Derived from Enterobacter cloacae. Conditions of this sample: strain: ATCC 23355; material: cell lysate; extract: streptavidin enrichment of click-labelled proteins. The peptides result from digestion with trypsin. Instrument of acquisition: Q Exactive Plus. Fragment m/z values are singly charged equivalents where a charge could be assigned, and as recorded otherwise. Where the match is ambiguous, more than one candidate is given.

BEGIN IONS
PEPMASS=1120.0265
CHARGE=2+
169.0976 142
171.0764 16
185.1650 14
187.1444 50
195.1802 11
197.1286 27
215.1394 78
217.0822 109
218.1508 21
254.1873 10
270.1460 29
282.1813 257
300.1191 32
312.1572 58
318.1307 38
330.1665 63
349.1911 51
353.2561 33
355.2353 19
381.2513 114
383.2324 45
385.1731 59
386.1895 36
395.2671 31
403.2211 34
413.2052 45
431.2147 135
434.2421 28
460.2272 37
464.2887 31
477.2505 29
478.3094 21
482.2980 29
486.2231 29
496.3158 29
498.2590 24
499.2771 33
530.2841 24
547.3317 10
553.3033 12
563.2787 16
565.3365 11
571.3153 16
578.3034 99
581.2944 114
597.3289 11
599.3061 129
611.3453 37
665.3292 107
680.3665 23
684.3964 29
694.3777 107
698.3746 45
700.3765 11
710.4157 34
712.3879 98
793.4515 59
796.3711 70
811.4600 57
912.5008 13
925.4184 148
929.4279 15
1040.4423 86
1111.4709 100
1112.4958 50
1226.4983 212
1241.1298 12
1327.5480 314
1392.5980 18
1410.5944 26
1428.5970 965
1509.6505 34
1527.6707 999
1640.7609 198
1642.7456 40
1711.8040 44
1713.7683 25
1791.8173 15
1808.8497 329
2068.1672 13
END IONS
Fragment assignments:
169.0976: internal PA
187.1444: a2
197.1286: b2-H2O
215.1394: b2
217.0822: internal TD
218.1508: y2
270.1460: internal TPA
282.1813: internal PAI
300.1191: internal TDT-H2O
312.1572: b3-H2O
318.1307: internal TDT
330.1665: b3
349.1911: y3
381.2513: internal PAIV
383.2324: internal TPAI
385.1731: internal DTPA
403.2211: a4
413.2052: b4-H2O
431.2147: b4
460.2272: y4-NH3
477.2505: y4
482.2980: internal PAIVT
578.3034: y5
581.2944: b6-H2O
599.3061: b6
665.3292: y6
684.3964: a7
694.3777: b7-H2O
712.3879: b7
793.4515: b8-H2O
796.3711: y7
811.4600: b8
912.5008: b9
925.4184: y8
1040.4423: y9
1111.4709: y10
1226.4983: y11
1327.5480: y12
1410.5944: y13-H2O
1428.5970: y13
1509.6505: y14-H2O
1527.6707: y14
1640.7609: y15
1711.8040: y16
1791.8173: y17-NH3
1808.8497: y17
Best hit: LTDTPAIVTTDADEMSTQMAK
Certainty: 99%
Formula: C92H155N23O37S2
Share of listed intensity explained: 88%
Protein: Chaperone protein HtpG (htpG, A0AB37VPK7)
Taxon: Enterobacter cloacae
Observed mass: 2238.038 Da
Order not shown by the fragments: L1-T2, A20-K21